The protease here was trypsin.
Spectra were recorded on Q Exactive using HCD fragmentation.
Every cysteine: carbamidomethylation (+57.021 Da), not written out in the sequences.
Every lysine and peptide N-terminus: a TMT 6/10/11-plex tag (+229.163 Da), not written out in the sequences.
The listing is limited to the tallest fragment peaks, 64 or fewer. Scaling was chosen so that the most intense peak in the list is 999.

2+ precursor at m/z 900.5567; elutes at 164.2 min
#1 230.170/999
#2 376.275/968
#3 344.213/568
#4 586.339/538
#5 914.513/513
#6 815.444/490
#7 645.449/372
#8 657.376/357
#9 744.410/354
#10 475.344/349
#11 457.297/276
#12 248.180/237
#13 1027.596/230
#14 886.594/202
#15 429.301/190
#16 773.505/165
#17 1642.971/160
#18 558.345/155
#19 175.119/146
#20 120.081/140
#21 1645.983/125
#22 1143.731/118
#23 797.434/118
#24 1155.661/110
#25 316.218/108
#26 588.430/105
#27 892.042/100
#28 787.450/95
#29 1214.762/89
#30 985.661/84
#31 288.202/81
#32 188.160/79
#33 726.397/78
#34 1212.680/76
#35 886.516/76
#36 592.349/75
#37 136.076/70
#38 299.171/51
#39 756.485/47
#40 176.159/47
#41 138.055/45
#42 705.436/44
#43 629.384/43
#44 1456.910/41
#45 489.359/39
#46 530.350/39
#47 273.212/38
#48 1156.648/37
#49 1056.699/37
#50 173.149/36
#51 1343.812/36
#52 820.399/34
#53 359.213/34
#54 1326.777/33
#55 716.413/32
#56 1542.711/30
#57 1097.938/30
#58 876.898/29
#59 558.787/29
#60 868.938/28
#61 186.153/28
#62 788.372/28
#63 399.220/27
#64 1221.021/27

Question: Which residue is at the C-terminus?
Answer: Residue: lysine (K).

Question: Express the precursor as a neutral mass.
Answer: Multiplying (m/z − 1.00728) by 2 gives a neutral mass of 1799.099 Da.

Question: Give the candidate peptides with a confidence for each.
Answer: NLEASAVIQGLVK, 0.99

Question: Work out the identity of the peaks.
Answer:
| m/z | ion |
|---|---|
| 230.170 | tag ion |
| 299.171 | int(IQG) |
| 316.218 | a1 |
| 344.213 | b1 |
| 376.275 | y1 |
| 429.301 | a2 |
| 457.297 | b2 |
| 475.344 | y2 |
| 558.345 | a3 |
| 586.339 | b3 |
| 588.430 | y3 |
| 629.384 | a4 |
| 645.449 | y4 |
| 657.376 | b4 |
| 716.413 | a5 |
| 726.397 | b5-18 |
| 744.410 | b5 |
| 756.485 | y5-17 |
| 773.505 | y5 |
| 787.450 | a6 |
| 797.434 | b6-18 |
| 815.444 | b6 |
| 886.516 | a7 |
| 886.594 | y6 |
| 892.042 | prec-17^2+ |
| 914.513 | b7 |
| 985.661 | y7 |
| 1027.596 | b8 |
| 1056.699 | y8 |
| 1143.731 | y9 |
| 1155.661 | b9 |
| 1212.680 | b10 |
| 1214.762 | y10 |
| 1326.777 | y11-17 |
| 1343.812 | y11 |